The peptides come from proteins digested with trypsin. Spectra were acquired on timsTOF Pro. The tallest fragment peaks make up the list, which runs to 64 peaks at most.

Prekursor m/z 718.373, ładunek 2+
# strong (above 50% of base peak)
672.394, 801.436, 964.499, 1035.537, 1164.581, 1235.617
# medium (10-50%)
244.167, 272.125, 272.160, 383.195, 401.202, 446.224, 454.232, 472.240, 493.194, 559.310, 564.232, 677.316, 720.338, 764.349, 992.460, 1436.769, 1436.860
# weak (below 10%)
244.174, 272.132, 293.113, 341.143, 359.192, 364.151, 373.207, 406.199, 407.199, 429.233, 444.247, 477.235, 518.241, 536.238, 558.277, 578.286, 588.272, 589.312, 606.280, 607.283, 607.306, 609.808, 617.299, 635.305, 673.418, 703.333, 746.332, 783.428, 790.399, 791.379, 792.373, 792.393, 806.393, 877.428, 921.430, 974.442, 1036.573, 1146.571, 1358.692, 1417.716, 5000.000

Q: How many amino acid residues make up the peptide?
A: The peptide has 13 residues.

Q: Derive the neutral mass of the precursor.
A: The calculation (m/z − 1.00728) × 2 returns 1434.731 Da.

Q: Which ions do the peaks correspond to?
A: 244.17 (y2+), 359.19 (y3+), 446.22 (y4+), 559.31 (y5+), 672.39 (y6+), 801.44 (y7+), 964.50 (y8+), 1035.54 (y9+), 1164.58 (y10+), 1235.62 (y11+), 272.16 (b3+), 401.20 (b4+), 472.24 (b5+), 635.31 (b6+), 764.35 (b7+), 877.43 (b8+), 783.43 (y7-H2O+), 1146.57 (y10-H2O+), 383.20 (b4-H2O+), 454.23 (b5-H2O+), 617.30 (b6-H2O+), 746.33 (b7-H2O+), 373.21 (a4+), 444.25 (a5+), 607.31 (a6+), 272.13 (int AEA), 293.11 (int YE), 364.15 (int EAY), 406.20 (int YEI), 429.23 (int ILSD), 477.24 (int AYEI), 493.19 (int EAYE)

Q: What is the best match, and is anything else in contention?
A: {"SIAEAYEILSDPK": "99%"}

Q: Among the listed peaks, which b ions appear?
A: b3, b4, b5, b6, b7 and b8.

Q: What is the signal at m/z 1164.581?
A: At m/z 1164.581 the ion is y10+, which denotes the last 10 residues (EAYEILSDPK), charge 1+.

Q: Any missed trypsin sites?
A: Zero missed sites.

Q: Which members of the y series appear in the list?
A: y2, y3, y4, y5, y6, y7, y8, y9, y10 and y11.